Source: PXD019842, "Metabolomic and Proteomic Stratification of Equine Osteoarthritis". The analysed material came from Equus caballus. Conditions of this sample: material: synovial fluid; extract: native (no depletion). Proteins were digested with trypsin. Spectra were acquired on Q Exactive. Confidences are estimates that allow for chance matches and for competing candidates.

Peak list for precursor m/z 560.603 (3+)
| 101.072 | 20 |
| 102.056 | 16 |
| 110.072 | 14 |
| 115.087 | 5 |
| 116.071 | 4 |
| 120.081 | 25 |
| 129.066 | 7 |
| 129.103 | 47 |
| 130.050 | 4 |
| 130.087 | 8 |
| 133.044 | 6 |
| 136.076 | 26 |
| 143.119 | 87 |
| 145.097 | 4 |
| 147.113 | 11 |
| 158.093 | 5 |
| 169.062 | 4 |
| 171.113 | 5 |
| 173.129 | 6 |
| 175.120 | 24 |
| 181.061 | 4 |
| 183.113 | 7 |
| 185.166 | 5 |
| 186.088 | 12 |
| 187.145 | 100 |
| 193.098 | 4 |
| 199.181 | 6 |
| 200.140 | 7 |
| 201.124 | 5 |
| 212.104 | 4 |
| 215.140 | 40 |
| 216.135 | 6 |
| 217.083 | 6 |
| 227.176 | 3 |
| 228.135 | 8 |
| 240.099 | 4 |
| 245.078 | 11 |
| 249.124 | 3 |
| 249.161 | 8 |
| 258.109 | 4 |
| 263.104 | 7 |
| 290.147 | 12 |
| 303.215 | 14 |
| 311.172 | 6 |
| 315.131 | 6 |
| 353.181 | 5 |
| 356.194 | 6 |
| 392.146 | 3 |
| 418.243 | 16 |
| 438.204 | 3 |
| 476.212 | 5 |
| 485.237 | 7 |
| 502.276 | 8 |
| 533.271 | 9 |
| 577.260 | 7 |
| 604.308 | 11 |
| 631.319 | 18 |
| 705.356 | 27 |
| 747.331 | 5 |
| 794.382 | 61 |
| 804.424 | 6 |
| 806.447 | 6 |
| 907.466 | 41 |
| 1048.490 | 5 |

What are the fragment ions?
ion	m/z
y(1) +K	147.11
y(2) +R	303.22
y(3) +D	418.24
y(4) +D	533.27
y(5) +A	604.31
y(6) +T	705.36
y(6)^2	353.18
y(7) +V	804.42
y(9) +DE	1048.49
b(1) +(cam)-L	171.11
b(2) +G	228.14
b(3) +Q	356.19
b(4) +E	485.24
b(6) +FD	747.33
y(1)-18	129.10
y(1)-17	130.09
a(1)	143.12
a(2)	200.14
internal GQE	315.13
internal EFD	392.15
immonium Q	101.07
immonium E	102.06
immonium F	120.08

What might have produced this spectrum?
(cam)-LGQEFDEVTADDRK
ID confidence: 85%
Other contenders: none found

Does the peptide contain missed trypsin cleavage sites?
1 altogether: after R13.

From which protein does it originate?
Fatty acid binding protein 4 (FABP4, A0A3Q2L425), residues 67 to 80.

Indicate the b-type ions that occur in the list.
b1, b2, b3, b4 and b6.